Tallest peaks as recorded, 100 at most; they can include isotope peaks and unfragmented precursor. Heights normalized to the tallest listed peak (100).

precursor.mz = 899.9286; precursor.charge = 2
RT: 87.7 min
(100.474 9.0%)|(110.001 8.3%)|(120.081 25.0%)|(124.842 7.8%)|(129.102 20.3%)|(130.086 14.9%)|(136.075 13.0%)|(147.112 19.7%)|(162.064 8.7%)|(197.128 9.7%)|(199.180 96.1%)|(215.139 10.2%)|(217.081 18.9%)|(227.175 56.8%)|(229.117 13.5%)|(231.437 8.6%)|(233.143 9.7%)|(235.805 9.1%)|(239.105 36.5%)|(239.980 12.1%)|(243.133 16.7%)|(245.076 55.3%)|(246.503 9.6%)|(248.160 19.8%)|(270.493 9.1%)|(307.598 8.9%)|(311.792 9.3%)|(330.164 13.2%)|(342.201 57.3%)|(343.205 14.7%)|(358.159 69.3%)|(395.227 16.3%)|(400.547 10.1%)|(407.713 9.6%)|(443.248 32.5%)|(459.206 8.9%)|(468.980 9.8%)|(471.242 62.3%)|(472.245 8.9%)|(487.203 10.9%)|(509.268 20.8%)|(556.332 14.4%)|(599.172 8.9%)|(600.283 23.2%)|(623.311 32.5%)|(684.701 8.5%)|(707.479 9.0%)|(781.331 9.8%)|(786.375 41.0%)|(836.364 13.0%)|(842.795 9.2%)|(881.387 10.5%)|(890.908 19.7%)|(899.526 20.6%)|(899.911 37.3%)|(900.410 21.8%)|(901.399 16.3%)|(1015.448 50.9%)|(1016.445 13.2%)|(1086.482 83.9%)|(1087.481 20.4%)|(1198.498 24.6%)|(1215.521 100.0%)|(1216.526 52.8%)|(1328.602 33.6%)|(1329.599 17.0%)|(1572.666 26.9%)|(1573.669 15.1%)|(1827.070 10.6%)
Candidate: ILDEIEANDYNNFTK
ID confidence: 99%
Alternative assignments: none in contention
Modifications: none
Chemical formula: C79H119N19O29
Precursor mass error: +0.3 ppm
Intensity explained: 73%
Peak labels:
mz,ion
120.081,F immonium
129.102,y1-H2O
130.086,y1-NH3
136.075,Y immonium
147.112,y1
199.180,a2
215.139,internal EI-CO
217.081,internal DE-CO
227.175,b2
229.117,internal LD
243.133,internal EI
245.076,internal DE
248.160,y2
342.201,b3
343.205,b3+i
358.159,internal LDE
395.227,y3
443.248,a4
471.242,b4
472.245,b4+i
487.203,internal DEIE
509.268,y4
623.311,y5
786.375,y6
1015.448,y8
1016.445,y8+i
1086.482,y9
1087.481,y9+i
1198.498,y10-NH3
1215.521,y10
1216.526,y10+i
1328.602,y11
1329.599,y11+i
1572.666,y13
1573.669,y13+i

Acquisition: Experimental condition: organism: Arabidopsis thaliana; strain: Col-0; material: purified chloroplasts from rosette leaves; time: about 9 weeks after sowing; medium: potting mix, short day (10 h light); extract: PreOmics iST lysis, S-trap tryptic digest. The protease used was trypsin. Acquisition details: instrument Q Exactive HF, fragmentation HCD.